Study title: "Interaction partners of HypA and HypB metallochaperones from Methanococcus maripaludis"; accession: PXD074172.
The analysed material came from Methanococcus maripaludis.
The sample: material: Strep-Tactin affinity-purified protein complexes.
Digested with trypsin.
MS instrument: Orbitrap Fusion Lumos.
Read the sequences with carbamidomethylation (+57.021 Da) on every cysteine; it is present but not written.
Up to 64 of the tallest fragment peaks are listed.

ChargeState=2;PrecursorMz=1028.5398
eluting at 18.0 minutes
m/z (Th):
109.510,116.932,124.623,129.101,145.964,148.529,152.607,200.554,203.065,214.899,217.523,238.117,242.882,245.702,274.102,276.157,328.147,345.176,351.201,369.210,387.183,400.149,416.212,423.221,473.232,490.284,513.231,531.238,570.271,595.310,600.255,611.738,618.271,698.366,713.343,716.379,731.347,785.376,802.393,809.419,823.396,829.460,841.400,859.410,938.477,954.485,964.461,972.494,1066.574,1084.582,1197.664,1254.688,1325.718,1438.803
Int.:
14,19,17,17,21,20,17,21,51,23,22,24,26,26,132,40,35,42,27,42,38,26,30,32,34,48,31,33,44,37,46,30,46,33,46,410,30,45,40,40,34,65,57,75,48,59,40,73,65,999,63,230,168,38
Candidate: SDALSGSLAGIPGTLPETLEK
Confidence: favoured, 75%
Other candidates: SDALSGSLAGLPGTLPETLEK [outside chance, 20%]
Mass alone cannot separate the I and L versions.
Observed mass: 2055.065 Da
Labelled peaks for the leading candidate: {"y1-H2O": 129.101, "b2": 203.065, "b3": 274.102, "y2": 276.157, "int(PET)": 328.147, "int(LSGS)": 345.176, "int(IPGT)": 369.210, "b4": 387.183, "y4": 490.284, "b6-H2O": 513.231, "b6": 531.238, "int(PETLE)": 570.271, "b7-H2O": 600.255, "b7": 618.271, "y6-H2O": 698.366, "b8-H2O": 713.343, "y6": 716.379, "b8": 731.347, "b9": 802.393, "y7": 829.460, "b10-H2O": 841.400, "b10": 859.410, "b11-H2O": 954.485, "b11": 972.494, "y10-H2O": 1066.574, "y10": 1084.582, "y11": 1197.664, "y12": 1254.688, "y13": 1325.718, "y14": 1438.803}